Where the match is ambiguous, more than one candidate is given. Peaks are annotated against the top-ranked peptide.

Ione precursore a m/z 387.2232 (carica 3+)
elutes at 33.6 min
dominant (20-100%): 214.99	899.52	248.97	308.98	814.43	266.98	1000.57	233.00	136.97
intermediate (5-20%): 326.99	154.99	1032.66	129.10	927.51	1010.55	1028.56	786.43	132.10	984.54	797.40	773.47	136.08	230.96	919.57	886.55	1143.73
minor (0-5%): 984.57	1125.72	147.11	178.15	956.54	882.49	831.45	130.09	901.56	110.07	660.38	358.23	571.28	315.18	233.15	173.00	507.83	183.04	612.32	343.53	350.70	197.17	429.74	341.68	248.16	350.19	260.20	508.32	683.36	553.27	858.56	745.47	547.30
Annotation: 132.10 is y1, 233.15 is y2, 315.18 is b3, 350.70 is b7++, 612.32 is b6-NH3, 683.36 is b7-NH3, 786.43 is a8, 797.40 is b8-NH3, 814.43 is b8, 899.52 is a9, 927.51 is b9, 1000.57 is a10, 1010.55 is b10-H2O, 1028.56 is b10
Ranked matches:
- RASSARANITL (0.99)
Precursor mass error: +0.7 ppm | Intensity explained: 33% | Backbone bonds with an ion: 5 of 10 | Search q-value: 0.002 | Protein: Uncharacterized protein C11orf98 (C11orf98, E9PRG8) | Position in protein: 54-64 | Taxon: Homo sapiens

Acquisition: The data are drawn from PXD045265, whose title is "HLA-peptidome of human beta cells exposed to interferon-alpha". Sample organism: Homo sapiens. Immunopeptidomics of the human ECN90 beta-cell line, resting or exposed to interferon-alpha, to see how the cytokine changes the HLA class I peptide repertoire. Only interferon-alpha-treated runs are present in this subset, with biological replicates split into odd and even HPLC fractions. The sample: strain: ECN90 beta-cell line; material: pancreatic beta cells; treatment: interferon-alpha; fraction: odd HPLC fractions pool. No protease digestion was performed before the peptides were measured. Spectra from Q Exactive HF.